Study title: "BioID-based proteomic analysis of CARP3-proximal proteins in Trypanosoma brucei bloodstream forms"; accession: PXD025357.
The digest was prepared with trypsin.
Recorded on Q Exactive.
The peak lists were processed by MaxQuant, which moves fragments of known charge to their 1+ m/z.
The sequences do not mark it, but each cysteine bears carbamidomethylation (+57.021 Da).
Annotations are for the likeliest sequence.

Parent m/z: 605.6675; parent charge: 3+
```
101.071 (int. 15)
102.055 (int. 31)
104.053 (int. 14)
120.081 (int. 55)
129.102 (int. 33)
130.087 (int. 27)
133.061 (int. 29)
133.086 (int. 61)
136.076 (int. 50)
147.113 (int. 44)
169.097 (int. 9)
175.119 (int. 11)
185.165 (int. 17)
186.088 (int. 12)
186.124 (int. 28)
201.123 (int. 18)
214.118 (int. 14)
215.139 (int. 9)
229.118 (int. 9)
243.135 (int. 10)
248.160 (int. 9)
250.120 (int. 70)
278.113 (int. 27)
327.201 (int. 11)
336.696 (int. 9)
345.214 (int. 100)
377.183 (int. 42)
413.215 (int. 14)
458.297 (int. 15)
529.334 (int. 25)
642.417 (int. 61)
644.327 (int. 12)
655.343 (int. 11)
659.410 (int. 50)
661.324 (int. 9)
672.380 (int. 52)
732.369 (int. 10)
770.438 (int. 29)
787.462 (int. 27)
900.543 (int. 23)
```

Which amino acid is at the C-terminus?
Lysine [K].

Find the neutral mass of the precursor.
Subtract 1.00728 from the m/z and multiply the result by 3: 1813.981 Da.

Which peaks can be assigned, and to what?
y3: 345.21
a2: 250.12
y6: 642.42
imm. Y: 136.08
y1: 147.11
b3: 377.18
y1-H2O: 129.10
imm. E: 102.06
int. NV-CO: 186.12
b2: 278.11
y1-NH3: 130.09
y5: 529.33
int. VE-CO: 201.12
y4: 458.30
int. NV: 214.12
int. AN: 186.09
y3-H2O: 327.20
b7: 732.37
b6: 661.32
y2: 248.16
int. VE: 229.12

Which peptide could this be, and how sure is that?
{"NYVVANAVENVLALPTK": 0.90}

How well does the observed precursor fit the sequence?
A theoretical m/z of 605.6719 puts the error at -7.2 ppm.

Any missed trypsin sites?
The peptide contains none.

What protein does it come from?
Enkurin domain-containing protein (Tb11.02.2490, Q385T0), residues 136 to 152.